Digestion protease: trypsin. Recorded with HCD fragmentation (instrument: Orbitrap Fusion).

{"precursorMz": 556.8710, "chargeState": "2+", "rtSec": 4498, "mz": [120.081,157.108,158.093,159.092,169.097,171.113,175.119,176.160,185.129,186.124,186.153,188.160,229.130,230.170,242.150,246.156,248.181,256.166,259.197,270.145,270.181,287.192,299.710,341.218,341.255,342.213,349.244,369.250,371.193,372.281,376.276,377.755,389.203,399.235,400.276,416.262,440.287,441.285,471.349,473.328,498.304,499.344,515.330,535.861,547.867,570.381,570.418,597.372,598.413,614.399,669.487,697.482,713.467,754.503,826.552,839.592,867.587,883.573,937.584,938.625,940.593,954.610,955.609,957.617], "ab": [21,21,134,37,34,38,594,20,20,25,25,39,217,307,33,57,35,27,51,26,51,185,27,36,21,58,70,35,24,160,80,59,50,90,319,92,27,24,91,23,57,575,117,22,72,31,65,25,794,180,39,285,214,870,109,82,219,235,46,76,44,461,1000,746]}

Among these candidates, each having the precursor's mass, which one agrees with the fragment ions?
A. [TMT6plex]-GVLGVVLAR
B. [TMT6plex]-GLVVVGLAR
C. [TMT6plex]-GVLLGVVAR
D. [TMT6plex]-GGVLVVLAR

Candidate B.

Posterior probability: 0.99
Peaks accounted for: [(175.119, "y1+"), (246.156, "y2+"), (416.262, "y4+"), (515.330, "y5+"), (614.399, "y6+"), (713.467, "y7+"), (826.552, "y8+"), (287.192, "b1+"), (400.276, "b2+"), (499.344, "b3+"), (598.413, "b4+"), (697.482, "b5+"), (754.503, "b6+"), (867.587, "b7+"), (938.625, "b8+"), (157.108, "y1-H2O+"), (158.093, "y1-NH3+"), (229.130, "y2-NH3+"), (342.213, "y3-NH3+"), (399.235, "y4-NH3+"), (498.304, "y5-NH3+"), (597.372, "y6-NH3+"), (259.197, "a1+"), (372.281, "a2+"), (471.349, "a3+"), (570.418, "a4+"), (669.487, "a5+"), (839.592, "a7+"), (547.867, "prec-H2O++"), (171.113, "GL internal"), (185.129, "LA internal"), (242.150, "GLA internal"), (256.166, "VVG internal"), (270.181, "VGL internal"), (341.218, "VGLA internal"), (369.250, "VVGL internal"), (230.170, "cleaved tag")]